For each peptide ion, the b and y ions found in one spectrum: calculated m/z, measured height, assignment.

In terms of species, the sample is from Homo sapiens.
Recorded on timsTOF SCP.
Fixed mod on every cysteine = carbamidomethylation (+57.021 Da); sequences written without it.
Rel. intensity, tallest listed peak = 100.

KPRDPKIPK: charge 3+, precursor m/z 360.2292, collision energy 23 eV
244.166;69(y_2) 291.702;94(y_5++) 357.250;40(y_3) 475.793;100(y_8++) 485.345;62(y_4) 497.283;89(b_4)
582.397;76(y_5) 594.336;38(b_5)

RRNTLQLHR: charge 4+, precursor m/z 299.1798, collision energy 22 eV
264.654;61(b_4++) 312.178;32(y_2) 385.225;70(b_6++) 425.262;100(y_3) 441.251;33(y_7++) 510.297;55(b_8++)
553.320;38(y_4)

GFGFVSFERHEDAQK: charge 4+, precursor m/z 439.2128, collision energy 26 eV
409.187;26(b_4) 461.235;30(y_4) 506.744;66(y_8++) 580.278;46(y_9++) 623.794;82(y_10++) 647.304;25(b_11++)
673.328;100(y_11++) 727.337;41(y_6) 804.365;38(b_14++)

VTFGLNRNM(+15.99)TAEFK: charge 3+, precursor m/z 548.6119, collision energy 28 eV
294.181;68(y_2) 348.192;44(b_3) 405.213;70(b_4) 423.224;38(y_3) 563.769;42(y_9++) 648.822;38(y_11++)
722.356;30(y_12++) 772.880;100(y_13++)

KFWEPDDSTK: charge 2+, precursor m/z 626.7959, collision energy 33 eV
248.160;68(y_2) 276.171;86(b_2) 450.219;60(y_4) 662.299;57(y_6) 791.342;33(y_7) 803.372;100(b_6)
977.421;29(y_8)

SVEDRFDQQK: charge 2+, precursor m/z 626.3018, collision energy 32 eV
403.230;100(y_3) 518.257;95(y_4) 587.278;48(b_5) 665.325;65(y_5) 849.374;43(b_7) 936.453;70(y_7)
977.432;47(b_8) 1105.491;49(b_9)

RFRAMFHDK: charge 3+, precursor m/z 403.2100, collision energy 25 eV
230.643;74(b_3++) 262.140;38(y_2) 331.681;71(b_5++) 399.199;83(y_3) 405.216;63(b_6++) 460.278;37(b_3)
473.745;100(b_7++) 531.259;48(b_8++) 531.315;50(b_4) 546.267;37(y_4) 662.356;43(b_5) 677.308;57(y_5)
809.424;36(b_6) 946.483;35(b_7)

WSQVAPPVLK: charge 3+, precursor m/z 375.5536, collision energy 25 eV
426.271;42(y_8++) 501.246;86(b_4) 553.371;47(y_5) 572.283;100(b_5)

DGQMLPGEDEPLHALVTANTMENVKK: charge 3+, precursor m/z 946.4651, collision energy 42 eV
301.114;39(b_3) 432.155;100(b_4) 545.239;38(b_5) 568.292;19(y_10++) 642.292;16(b_6) 710.314;16(b_13++)
802.375;33(b_15++) 828.356;27(b_8) 937.951;48(b_18++) 948.006;26(y_17++) 963.493;18(y_8) 1005.520;27(y_18++)
1070.041;27(y_19++) 1147.078;55(y_21++) 1203.620;26(y_22++)

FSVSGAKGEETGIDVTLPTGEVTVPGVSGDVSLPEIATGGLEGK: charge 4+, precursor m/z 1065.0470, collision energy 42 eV
432.217;96(b_9++) 536.288;98(y_11++) 560.304;75(y_6) 592.830;56(y_12++) 677.362;68(b_7) 732.389;98(y_8)
739.362;100(b_15++) 789.886;52(b_16++) 941.991;69(y_20++) 1038.510;71(b_21++) 1071.568;67(y_11) 1370.753;41(y_14)

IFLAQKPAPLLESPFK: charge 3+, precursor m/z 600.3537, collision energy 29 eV
261.160;52(b_2) 351.221;43(b_6++) 374.244;44(b_3) 465.768;60(y_8++) 478.266;78(y_4) 540.334;90(b_10++)
607.309;62(y_5) 713.409;45(y_13++) 720.393;100(y_6) 769.951;80(y_14++) 833.477;93(y_7) 843.485;94(y_15++)
869.524;29(b_8) 1098.619;44(y_10)

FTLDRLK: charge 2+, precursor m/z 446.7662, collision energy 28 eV
249.123;56(b_2) 416.298;44(y_3) 477.234;46(b_4) 531.325;43(y_4) 633.336;44(b_5) 644.409;100(y_5)
745.457;86(y_6) 746.420;26(b_6)

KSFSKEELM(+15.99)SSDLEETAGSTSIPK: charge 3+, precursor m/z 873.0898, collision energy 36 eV
244.166;72(y_2) 545.329;74(y_5) 578.330;45(b_5) 689.383;59(y_7) 707.372;53(b_6) 760.420;77(y_8)
814.380;98(b_14++) 861.468;64(y_9) 929.425;100(b_16++) 990.510;26(y_10)